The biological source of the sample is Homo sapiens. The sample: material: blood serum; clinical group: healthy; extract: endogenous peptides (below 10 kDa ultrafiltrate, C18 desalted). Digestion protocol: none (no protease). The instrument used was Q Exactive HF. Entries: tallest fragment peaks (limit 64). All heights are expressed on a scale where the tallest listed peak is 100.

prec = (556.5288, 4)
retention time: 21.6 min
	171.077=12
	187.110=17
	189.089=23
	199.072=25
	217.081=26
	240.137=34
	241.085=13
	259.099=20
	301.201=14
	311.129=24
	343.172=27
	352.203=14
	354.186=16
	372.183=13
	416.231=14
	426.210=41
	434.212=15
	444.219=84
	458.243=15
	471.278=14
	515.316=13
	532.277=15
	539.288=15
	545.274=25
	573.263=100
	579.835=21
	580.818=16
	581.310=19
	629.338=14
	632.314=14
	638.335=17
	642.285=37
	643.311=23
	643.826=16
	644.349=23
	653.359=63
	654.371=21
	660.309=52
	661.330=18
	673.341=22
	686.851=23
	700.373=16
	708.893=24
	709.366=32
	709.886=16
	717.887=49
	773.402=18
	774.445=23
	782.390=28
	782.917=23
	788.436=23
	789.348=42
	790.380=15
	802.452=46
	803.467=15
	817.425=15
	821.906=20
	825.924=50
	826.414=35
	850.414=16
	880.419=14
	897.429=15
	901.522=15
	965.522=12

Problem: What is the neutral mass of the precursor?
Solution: Taking the proton mass 1.00728 off the m/z and then multiplying by 4 gives 2222.086 Da.

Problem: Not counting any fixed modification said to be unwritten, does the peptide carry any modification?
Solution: None to report.

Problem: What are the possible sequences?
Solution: {"RGETESEEFEKLKQKQQE": "confident, 99%"}

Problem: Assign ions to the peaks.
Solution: int. ES-CO at 189.09; int. ES-H2O at 199.07; int. ES at 217.08; y2-NH3+ at 259.10; b3+ at 343.17; a4+ at 416.23; b4-H2O+ at 426.21; b4+ at 444.22; y8++ at 515.32; y4+ at 532.28; a5+ at 545.27; b5+ at 573.26; y9++ at 579.84; a6+ at 632.31; b6-H2O+ at 642.29; y5-NH3+ at 643.31; y10-H2O++ at 644.35; y10++ at 653.36; b6+ at 660.31; y11-H2O++ at 708.89; y11-NH3++ at 709.37; y11++ at 717.89; b13-H2O++ at 773.40; b13++ at 782.39; y6+ at 788.44; b7+ at 789.35; y13-NH3++ at 817.43; y13++ at 825.92; y13++ isotope at 826.41; y7+ at 901.52; b16-H2O++ at 965.52

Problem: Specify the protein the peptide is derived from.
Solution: Caldesmon (CALD1, Q05682), residues 543 to 560.

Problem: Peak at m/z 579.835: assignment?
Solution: m/z 579.835 is assigned as y9++, that is, the last 9 residues (EKLKQKQQE), charge 2+.

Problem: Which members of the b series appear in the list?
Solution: b3, b4, b5, b6, b7 and b13.